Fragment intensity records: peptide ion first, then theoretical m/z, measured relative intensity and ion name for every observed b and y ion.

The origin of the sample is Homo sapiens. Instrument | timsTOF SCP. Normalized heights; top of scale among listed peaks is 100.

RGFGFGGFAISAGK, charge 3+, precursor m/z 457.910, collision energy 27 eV
275.171	37	y(3)
361.198	38	b(3)
362.203	53	y(4)
418.220	96	b(4)
475.287	37	y(5)
546.325	100	y(6)
565.288	29	b(5)
622.310	33	b(6)
679.331	54	b(7)
693.393	32	y(7)
750.414	16	y(8)
807.436	8	y(9)
826.399	28	b(8)
897.437	47	b(9)

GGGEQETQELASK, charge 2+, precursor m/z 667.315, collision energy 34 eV
234.145	90	y(2)
305.182	100	y(3)
418.266	85	y(4)
429.173	95	b(5)
547.309	45	y(5)
558.215	57	b(6)
659.263	72	b(7)
675.367	90	y(6)
776.415	86	y(7)
905.457	30	y(8)
1033.516	70	y(9)
1100.485	14	b(11)
1162.559	33	y(10)

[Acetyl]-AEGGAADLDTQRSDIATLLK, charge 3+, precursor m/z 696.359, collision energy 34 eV
243.098	49	b(2)
300.119	89	b(3)
357.140	100	b(4)
373.281	47	y(3)
428.178	49	b(5)
474.329	31	y(4)
499.215	60	b(6)
545.366	69	y(5)
572.838	62	y(10)++
614.242	44	b(7)
623.362	67	y(11)++
658.450	57	y(6)
680.875	68	y(12)++
737.417	69	y(13)++
794.931	45	y(14)++
830.449	70	y(15)++
865.968	67	y(16)++
894.479	55	y(17)++
922.989	59	y(18)++

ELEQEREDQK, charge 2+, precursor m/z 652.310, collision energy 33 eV
243.134	29	b(2)
275.171	100	y(2)
500.235	50	b(4)
675.342	34	y(5)
932.443	45	y(7)
1029.448	38	b(8)
1061.486	43	y(8)
1157.507	51	b(9)

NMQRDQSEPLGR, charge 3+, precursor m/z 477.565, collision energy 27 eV
442.277	53	y(4)
571.320	43	y(5)
593.302	21	y(10)++
658.352	100	y(6)
658.822	21	y(11)++
773.336	36	b(6)
786.410	31	y(7)
860.368	28	b(7)
901.437	22	y(8)

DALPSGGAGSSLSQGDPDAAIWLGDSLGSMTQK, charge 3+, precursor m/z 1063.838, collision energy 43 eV
376.219	93	y(3)
594.292	75	y(5)
726.342	20	b(9)
851.429	44	y(8)
966.456	73	y(9)
981.467	100	y(19)++

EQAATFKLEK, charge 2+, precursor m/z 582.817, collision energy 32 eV
258.108	63	b(2)
276.155	63	y(2)
329.146	50	b(3)
389.239	39	y(3)
400.183	14	b(4)
517.334	100	y(4)
648.299	36	b(6)
664.403	37	y(5)
765.451	43	y(6)
836.488	83	y(7)
889.478	17	b(8)
907.525	58	y(8)
1018.520	52	b(9)

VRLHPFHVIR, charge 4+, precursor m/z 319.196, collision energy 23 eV
256.177	35	b(2)
288.203	100	y(2)
369.261	34	b(3)
375.724	25	b(6)++
384.729	46	y(6)++
387.271	85	y(3)
444.254	24	b(7)++
453.259	40	y(7)++
506.320	27	b(4)
524.330	14	y(4)
603.373	49	b(5)
671.399	42	y(5)
750.441	17	b(6)
768.452	30	y(6)

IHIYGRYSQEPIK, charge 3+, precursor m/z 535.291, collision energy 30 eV
251.150	68	b(2)
260.197	54	y(2)
357.250	61	y(3)
364.234	39	b(3)
527.298	31	b(4)
539.288	42	y(9)++
559.791	38	b(9)++
620.820	100	y(10)++
624.312	85	b(10)++
672.838	54	b(11)++
677.362	69	y(11)++
701.383	36	y(6)
745.891	50	y(12)++
864.446	80	y(7)
1240.632	31	y(10)

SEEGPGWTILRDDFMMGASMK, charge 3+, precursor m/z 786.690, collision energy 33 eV
217.082	21	b(2)
278.153	50	y(2)
346.124	62	b(3)
365.185	36	y(3)
403.146	28	b(4)
436.222	28	y(4)
493.244	100	y(5)
500.199	36	b(5)
557.220	52	b(6)
613.812	53	b(11)++
624.284	84	y(6)
644.778	92	y(11)++
701.320	47	y(12)++
743.299	36	b(7)
755.325	34	y(7)
757.862	61	y(13)++
802.373	35	b(14)++
808.386	81	y(14)++
844.347	41	b(8)
901.425	41	y(15)++
902.393	6	y(8)
957.431	59	b(9)
978.462	60	y(17)++
1006.973	68	y(18)++
1071.495	40	y(19)++